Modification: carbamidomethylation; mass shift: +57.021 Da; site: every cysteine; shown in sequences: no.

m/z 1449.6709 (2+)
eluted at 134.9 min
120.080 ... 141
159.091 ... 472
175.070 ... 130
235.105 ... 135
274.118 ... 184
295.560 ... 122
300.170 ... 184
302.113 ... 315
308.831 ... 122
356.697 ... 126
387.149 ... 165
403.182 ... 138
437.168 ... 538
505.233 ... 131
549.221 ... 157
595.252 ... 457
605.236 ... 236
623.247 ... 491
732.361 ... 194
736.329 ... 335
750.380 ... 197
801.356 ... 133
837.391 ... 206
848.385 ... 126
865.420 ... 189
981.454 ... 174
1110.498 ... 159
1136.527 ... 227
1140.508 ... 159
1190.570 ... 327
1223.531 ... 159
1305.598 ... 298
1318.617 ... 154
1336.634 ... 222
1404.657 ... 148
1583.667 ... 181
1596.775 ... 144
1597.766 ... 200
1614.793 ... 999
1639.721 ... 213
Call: SSFDWLTGSSTDPLVDHTSPSSDSLLF - 90%
Mods: none
Molecular formula: C128H188N30O47
Theoretical neutral mass: 2897.3243 Da
Error: +1.0 ppm
Backbone bonds with an ion: 10 of 26
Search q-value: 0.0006
Source protein: DNA-dependent protein kinase catalytic subunit (PRKDC, P78527)
Protein positions: 2654-2680
Measured neutral mass: 2897.327 Da
Termini: one end was not made by the enzyme
Order not fixed by the main ion series: F3-D4, G8-D12, P13-L14, H17-S19, P20-F27
Peak identities: 865.420 [y8] | 1190.570 [y11 +HTS] | 1305.598 [y12 +D] | 1404.657 [y13 +V] | 1614.793 [y15 +PL] | 175.070 [b2 +SS] | 437.168 [b4 +FD] | 623.247 [b5 +W] | 736.329 [b6 +L] | 837.391 [b7 +T] | 750.380 [y7-H2O] | 1596.775 [y15-H2O] | 605.236 [b5-H2O] | 595.252 [a5] | 274.118 [int(DW-CO)] | 300.170 [int(WL)] | 302.113 [int(DW)] | 387.149 [int(PSSD)] | 403.182 [int(SDSL)] | 120.080 [imm F] | 159.091 [imm W] | 1597.766 [y15-H2O iso1]

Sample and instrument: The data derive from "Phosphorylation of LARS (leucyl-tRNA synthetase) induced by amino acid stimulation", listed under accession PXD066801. Source organism: Homo sapiens. HEK293T cells transfected with FLAG-LARS; RIPA lysis, anti-FLAG resin pull-down, SDS-PAGE, in-gel trypsin digestion of LARS band, graphite desalting; label-free LC-MS/MS on Orbitrap Eclipse. Recorded for this sample: strain: HEK293T; material: cells; genotype: overexpression of FLAG-tagged LARS; extract: anti-FLAG affinity purification, in-gel digest of LARS band. Digestion enzyme: trypsin. Note that the instrument was Orbitrap Eclipse.